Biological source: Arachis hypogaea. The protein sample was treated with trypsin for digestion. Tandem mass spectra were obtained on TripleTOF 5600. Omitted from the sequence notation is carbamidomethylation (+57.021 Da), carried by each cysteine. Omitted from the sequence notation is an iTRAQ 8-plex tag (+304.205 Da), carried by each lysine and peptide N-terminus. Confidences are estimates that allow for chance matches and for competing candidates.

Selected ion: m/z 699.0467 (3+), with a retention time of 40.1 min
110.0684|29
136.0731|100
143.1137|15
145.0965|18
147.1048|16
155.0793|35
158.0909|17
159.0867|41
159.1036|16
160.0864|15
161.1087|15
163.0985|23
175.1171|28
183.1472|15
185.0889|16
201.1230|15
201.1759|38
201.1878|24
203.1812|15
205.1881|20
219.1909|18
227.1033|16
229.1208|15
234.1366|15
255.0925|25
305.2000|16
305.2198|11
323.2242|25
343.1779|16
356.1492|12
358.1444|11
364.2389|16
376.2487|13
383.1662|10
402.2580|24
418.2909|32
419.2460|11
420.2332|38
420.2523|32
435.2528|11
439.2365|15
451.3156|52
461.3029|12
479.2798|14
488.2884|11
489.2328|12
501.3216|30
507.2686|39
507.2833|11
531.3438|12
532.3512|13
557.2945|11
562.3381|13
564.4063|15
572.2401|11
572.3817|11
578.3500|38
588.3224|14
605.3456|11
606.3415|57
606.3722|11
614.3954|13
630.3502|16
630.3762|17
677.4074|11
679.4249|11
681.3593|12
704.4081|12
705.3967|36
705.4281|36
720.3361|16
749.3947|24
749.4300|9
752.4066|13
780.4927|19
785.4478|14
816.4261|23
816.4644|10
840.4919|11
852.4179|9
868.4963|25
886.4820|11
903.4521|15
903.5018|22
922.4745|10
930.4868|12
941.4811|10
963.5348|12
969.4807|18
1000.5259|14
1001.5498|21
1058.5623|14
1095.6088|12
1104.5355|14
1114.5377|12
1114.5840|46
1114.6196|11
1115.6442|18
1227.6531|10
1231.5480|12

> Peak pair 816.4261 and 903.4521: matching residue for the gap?
The spacing of 87.0260 matches serine (S), whose residue mass is 87.0320.

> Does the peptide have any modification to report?
No modifications to list.

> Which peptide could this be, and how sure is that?
DSVVYLGGPSWEVGLGR
Match confidence: 0.99
Not ruled out: -

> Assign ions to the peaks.
| m/z | ion |
|---|---|
| 175.1171 | y_1 +R |
| 501.3216 | y_5 |
| 630.3502 | y_6 +E |
| 816.4261 | y_7 +W |
| 903.4521 | y_8 +S |
| 1000.5259 | y_9 +P |
| 1114.5840 | y_11 +GG |
| 1227.6531 | y_12 +L |
| 420.2332 | b_1 +D |
| 507.2686 | b_2 +S |
| 606.3415 | b_3 +V |
| 705.3967 | b_4 +V |
| 1095.6088 | b_8 |
| 158.0909 | y_1-NH3 |
| 588.3224 | b_3-H2O |
| 963.5348 | b_6-H2O |
| 479.2798 | a_2 |
| 578.3500 | a_3 |
| 677.4074 | a_4 |
| 136.0731 | imm. Y |

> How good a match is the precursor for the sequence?
Against the calculated m/z of 699.0424, the error is +6.2 ppm.

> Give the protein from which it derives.
Peroxidase (Ahy_B10g102238, A0A444X1G0), residues 174 to 190 (shared; other genes: 3).

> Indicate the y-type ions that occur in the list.
y1, y5, y6, y7, y8, y9, y11 and y12.